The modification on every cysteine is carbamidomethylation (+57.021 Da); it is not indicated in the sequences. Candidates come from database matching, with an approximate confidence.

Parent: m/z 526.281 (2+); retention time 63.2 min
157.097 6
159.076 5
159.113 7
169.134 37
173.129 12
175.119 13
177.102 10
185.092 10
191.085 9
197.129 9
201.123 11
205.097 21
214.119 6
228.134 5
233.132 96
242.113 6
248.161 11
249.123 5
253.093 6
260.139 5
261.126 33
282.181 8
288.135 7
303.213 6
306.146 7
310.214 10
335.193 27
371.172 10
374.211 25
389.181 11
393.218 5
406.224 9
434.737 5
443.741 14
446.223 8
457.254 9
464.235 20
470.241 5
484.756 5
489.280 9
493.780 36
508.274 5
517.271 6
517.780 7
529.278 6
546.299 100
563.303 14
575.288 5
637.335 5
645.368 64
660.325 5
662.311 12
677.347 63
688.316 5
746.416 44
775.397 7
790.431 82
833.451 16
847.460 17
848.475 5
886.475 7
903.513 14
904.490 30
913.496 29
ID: FGTTVGNSLR (99%)
Monoisotopic mass: 1050.5458 Da; Matched intensity: 33%; Bonds covered: 7 of 9; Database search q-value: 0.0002; Species: Aquifex aeolicus; Neutral mass: 1050.547 Da; Termini: one end was not made by the enzyme; Order not shown by the fragments: N7-L9
Assignments:
157.097 6 none
159.076 5 none
159.113 7 none
169.134 37 none
173.129 12 none
175.119 13 y1
177.102 10 a2
185.092 10 none
191.085 9 none
197.129 9 none
201.123 11 none
205.097 21 b2
214.119 6 none
228.134 5 none
233.132 96 none
242.113 6 none
248.161 11 none
249.123 5 none
253.093 6 none
260.139 5 none
261.126 33 none
282.181 8 none
288.135 7 b3-H2O
303.213 6 none
306.146 7 b3
310.214 10 none
335.193 27 none
371.172 10 none
374.211 25 none
389.181 11 b4-H2O
393.218 5 none
406.224 9 none
434.737 5 none
443.741 14 y9-H2O^2
446.223 8 none
457.254 9 none
464.235 20 none
470.241 5 none
484.756 5 none
489.280 9 y4
493.780 36 none
508.274 5 none
517.271 6 precursor-H2O^2
517.780 7 none
529.278 6 y5-NH3
546.299 100 y5
563.303 14 none
575.288 5 none
637.335 5 none
645.368 64 y6
660.325 5 none
662.311 12 none
677.347 63 none
688.316 5 none
746.416 44 y7
775.397 7 none
790.431 82 none
833.451 16 none
847.460 17 y8
848.475 5 none
886.475 7 y9-H2O
903.513 14 none
904.490 30 y9
913.496 29 none

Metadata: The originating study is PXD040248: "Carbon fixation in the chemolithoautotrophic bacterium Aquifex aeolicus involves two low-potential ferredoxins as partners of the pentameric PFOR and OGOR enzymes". Material from Aquifex aeolicus was analysed. Conditions of this sample: strain: VF5; material: cells; medium: SME mineral medium with thiosulfate under H2/CO2; time: late exponential phase; extract: total protein extract (5% SDS), S-Trap digestion. The protein sample was treated with trypsin for digestion. Fragmentation by HCD; spectra measured on Q Exactive.